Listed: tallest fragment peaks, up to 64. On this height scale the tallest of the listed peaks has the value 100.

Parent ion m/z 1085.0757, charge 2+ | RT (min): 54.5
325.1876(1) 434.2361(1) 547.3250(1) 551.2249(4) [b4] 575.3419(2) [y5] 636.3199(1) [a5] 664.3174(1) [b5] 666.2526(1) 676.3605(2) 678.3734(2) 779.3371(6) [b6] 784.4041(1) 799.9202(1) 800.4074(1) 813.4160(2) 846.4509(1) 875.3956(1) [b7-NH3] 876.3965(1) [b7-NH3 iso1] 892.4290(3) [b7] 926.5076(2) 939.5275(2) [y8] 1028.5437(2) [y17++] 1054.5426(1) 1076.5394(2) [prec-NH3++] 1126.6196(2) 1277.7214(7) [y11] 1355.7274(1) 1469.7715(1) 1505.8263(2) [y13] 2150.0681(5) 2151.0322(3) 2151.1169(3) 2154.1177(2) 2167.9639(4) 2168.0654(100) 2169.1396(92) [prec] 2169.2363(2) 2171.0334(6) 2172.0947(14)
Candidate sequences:
1. IC[+57.0215]NYIDIPLQHINSDLLK, 0.90
Mass error: +3.2 ppm
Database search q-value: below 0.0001
Protein match: Ribosomal protein uS12 methylthiotransferase RimO (rimO, A0A3M7L9S9)
Location: 247-264

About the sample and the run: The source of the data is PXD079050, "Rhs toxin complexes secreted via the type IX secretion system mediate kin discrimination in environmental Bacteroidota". Organism: Chryseobacterium nematophagum. Sample conditions: material: culture supernatant (secreted proteins); time: overnight culture; extract: TCA precipitation. The peptides result from digestion with trypsin. These spectra were measured on timsTOF HT.